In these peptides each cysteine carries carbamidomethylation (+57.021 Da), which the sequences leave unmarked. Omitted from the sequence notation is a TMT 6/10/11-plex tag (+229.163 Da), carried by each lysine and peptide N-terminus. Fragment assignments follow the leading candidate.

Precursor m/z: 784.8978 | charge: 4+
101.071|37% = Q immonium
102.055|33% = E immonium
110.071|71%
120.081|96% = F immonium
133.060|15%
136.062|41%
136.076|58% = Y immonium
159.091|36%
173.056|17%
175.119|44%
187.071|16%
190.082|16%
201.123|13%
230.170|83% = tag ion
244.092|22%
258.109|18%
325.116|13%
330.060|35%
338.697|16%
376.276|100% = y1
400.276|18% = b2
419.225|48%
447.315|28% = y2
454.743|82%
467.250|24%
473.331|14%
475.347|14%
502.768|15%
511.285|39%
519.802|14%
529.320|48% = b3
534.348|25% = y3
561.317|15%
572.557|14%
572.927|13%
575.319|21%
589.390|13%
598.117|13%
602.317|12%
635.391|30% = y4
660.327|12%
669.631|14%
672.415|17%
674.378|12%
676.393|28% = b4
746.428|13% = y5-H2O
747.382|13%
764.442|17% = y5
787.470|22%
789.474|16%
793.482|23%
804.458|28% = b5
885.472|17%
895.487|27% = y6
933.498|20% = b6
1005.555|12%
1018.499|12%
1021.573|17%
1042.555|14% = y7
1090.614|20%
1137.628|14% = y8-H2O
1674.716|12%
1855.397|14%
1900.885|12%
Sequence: AVEFQEAQAYADDNSLLFMETSAK
Confidence: 99%
Close rivals: -
PTMs: only the fixed ones; Molecular formula: C133[13C]8H216N30[15N]2O46S; Error: +4.6 ppm; Explained intensity: 42%; Precursor neutral mass: 3135.562 Da; Order not fixed by the main ion series: A1-V2, A7-L17

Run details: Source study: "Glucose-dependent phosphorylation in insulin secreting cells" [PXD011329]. The sample was taken from Rattus norvegicus. Conditions of this sample: strain: INS-1E; material: cell lysate; medium: Krebs-Ringer bicarbonate HEPES buffer; extract: TiO2 phosphopeptide-enriched; multiplexed conditions: high glucose 16.7 mM and low glucose 2.5 mM at 5, 30 and 60 min. Peptides were generated by digestion with trypsin. Instrument for these spectra: LTQ Orbitrap Elite.